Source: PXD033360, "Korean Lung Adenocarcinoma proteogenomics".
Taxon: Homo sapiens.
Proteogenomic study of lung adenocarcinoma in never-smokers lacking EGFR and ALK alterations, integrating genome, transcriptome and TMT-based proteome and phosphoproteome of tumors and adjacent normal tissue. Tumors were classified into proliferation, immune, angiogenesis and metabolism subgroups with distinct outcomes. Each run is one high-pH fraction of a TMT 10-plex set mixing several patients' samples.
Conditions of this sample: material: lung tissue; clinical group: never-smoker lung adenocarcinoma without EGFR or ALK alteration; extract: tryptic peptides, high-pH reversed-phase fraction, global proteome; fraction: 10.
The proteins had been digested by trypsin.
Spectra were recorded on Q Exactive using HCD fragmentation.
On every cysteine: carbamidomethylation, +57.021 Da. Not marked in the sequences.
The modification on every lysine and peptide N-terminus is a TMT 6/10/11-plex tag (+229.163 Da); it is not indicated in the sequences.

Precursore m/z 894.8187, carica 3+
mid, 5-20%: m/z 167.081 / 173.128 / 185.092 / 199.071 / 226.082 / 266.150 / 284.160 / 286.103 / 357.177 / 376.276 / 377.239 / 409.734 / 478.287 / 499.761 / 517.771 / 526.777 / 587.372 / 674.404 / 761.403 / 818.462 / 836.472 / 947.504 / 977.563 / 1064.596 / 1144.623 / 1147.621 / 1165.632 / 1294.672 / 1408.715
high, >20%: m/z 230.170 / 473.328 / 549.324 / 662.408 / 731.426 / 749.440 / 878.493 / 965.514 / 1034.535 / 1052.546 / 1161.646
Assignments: 167.08 (internal-PS-H2O); 185.09 (internal-PS); 230.17 (tag ion); 266.15 (internal-PSV-H2O); 284.16 (internal-PSV); 357.18 (internal-IEN); 376.28 (y1); 377.24 (b1); 473.33 (y2); 478.29 (b2); 549.32 (b3); 587.37 (y3); 662.41 (b4); 674.40 (y4); 731.43 (y5); 749.44 (b5); 818.46 (b6-H2O); 836.47 (b6); 878.49 (y6); 947.50 (b7-H2O); 965.51 (b7); 977.56 (y7); 1034.54 (b8-H2O); 1052.55 (b8); 1064.60 (y8); 1144.62 (y9-NH3); 1147.62 (b9-H2O); 1161.65 (y9); 1165.63 (b9); 1294.67 (b10); 1408.72 (b11)
Match: FTALSSESIENLPSVFGSNPK, probability 99%
Mods: only the fixed ones
Molecular formula: C115[13C]8H194N26[15N]2O38
Share of listed intensity explained: 90%
Protein's organism: Homo sapiens
Observed mass: 2681.434 Da